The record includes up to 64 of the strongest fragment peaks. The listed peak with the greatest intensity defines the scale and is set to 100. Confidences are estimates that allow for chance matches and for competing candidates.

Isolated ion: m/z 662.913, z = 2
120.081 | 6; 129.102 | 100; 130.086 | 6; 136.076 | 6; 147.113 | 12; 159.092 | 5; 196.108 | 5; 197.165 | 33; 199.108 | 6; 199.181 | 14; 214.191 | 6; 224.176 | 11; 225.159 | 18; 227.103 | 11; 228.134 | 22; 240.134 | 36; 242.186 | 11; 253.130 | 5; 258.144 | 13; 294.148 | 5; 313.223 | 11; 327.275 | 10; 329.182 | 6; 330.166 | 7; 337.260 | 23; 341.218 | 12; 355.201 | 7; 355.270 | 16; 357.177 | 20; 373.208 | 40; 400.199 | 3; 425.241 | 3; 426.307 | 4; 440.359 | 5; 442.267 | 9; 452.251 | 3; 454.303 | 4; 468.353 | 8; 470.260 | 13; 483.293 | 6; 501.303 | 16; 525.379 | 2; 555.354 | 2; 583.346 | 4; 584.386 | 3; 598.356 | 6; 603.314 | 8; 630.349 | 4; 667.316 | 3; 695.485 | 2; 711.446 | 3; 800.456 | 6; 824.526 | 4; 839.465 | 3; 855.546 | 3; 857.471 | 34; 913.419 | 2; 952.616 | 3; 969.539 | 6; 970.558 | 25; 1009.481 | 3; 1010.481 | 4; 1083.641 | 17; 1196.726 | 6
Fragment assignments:
- y1-H2O+, 129.102
- y1-NH3+, 130.086
- y1+, 147.113
- internal PE-CO, 199.108
- a2+, 214.191
- b2-H2O+, 224.176
- b2-NH3+, 225.159
- internal PE, 227.103
- internal LGG, 228.134
- b2+, 242.186
- y2-H2O+, 258.144
- a3+, 327.275
- b3-H2O+, 337.260
- internal ILGG, 341.218
- y3-H2O+, 355.201
- b3+, 355.270
- internal GGLE, 357.177
- y3+, 373.208
- a4+, 440.359
- b4+, 468.353
- y4-H2O+, 483.293
- y4+, 501.303
- b5+, 525.379
- y5+, 630.349
- b7+, 695.485
- y7+, 800.456
- b8+, 824.526
- y8-H2O+, 839.465
- y8+, 857.471
- b9+, 952.616
- y9+, 970.558
- y10+, 1083.641
- y11+, 1196.726
ID: KLILGGLEKPEK (0.99)
Modified residues: none; Share of listed intensity explained: 68%; Bond coverage: 9 of 11; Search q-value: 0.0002; Species: Mus musculus

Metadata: The material is from Mus musculus. Small intestine cultured overnight in EV-depleted RPMI; EVs isolated from the conditioned medium by differential ultracentrifugation and sucrose cushion; FASP trypsin digestion; nano-LC C18 Orbitrap positive-mode data-dependent top-15 HCD MS/MS. The digestion used trypsin. The peptides were measured on Q Exactive HF.